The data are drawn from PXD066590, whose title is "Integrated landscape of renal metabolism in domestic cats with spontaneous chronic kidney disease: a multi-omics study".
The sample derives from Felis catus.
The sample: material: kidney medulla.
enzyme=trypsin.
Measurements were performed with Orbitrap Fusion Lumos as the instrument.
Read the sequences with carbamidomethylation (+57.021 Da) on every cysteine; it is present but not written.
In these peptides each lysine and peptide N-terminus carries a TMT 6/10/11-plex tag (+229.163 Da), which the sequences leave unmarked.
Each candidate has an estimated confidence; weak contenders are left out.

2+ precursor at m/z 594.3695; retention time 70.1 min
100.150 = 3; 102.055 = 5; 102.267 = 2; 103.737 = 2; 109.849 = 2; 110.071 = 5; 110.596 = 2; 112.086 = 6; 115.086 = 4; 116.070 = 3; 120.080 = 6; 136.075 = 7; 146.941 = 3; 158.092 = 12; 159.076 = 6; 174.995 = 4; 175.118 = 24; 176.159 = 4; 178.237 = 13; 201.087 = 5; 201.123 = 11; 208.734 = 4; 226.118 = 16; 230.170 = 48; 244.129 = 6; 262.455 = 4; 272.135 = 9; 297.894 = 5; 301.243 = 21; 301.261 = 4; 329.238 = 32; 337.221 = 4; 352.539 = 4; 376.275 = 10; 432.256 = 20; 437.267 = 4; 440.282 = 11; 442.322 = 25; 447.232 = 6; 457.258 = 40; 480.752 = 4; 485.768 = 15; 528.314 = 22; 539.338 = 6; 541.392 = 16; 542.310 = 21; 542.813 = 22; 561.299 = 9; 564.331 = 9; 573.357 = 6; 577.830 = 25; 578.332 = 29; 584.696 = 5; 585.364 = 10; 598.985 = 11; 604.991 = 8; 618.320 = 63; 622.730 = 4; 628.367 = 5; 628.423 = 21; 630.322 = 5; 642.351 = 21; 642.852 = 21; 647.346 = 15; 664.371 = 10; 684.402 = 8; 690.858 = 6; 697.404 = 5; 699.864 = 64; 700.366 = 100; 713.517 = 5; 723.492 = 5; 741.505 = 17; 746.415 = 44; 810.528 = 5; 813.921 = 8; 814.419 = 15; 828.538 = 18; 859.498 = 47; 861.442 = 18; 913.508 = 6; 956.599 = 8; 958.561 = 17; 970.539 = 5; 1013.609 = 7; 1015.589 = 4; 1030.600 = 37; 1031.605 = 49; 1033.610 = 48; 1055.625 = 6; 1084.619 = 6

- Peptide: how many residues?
  Length: 10 residues.

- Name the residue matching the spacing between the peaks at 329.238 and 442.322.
  The separation is 113.084, consistent with leucine or isoleucine (L/I) at residue mass 113.084.

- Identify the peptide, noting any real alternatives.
  VLVSLSAGGR
Probability: 99%

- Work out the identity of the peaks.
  [(112.086, "imm(R-NH3)"), (158.092, "y(1)-NH3"), (175.118, "y(1)"), (230.170, "intact tag"), (272.135, "y(3)-NH3"), (301.243, "a(1)"), (329.238, "b(1)"), (442.322, "b(2)"), (447.232, "y(5)"), (541.392, "b(3)"), (585.364, "parent-H2O(2+)"), (628.423, "b(4)"), (630.322, "y(7)-NH3"), (647.346, "y(7)"), (723.492, "b(5)-H2O"), (741.505, "b(5)"), (746.415, "y(8)"), (810.528, "b(6)-H2O"), (828.538, "b(6)"), (859.498, "y(9)"), (956.599, "b(8)"), (1013.609, "b(9)")]

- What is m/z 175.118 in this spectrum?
  The peak at m/z 175.118 is y(1): the last residue (R), charge 1+.

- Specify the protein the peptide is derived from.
  Annexin (ANXA5, A0ABI7ZFW7), residues 172 to 181.

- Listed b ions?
  b1, b2, b3, b4, b5, b6, b8 and b9.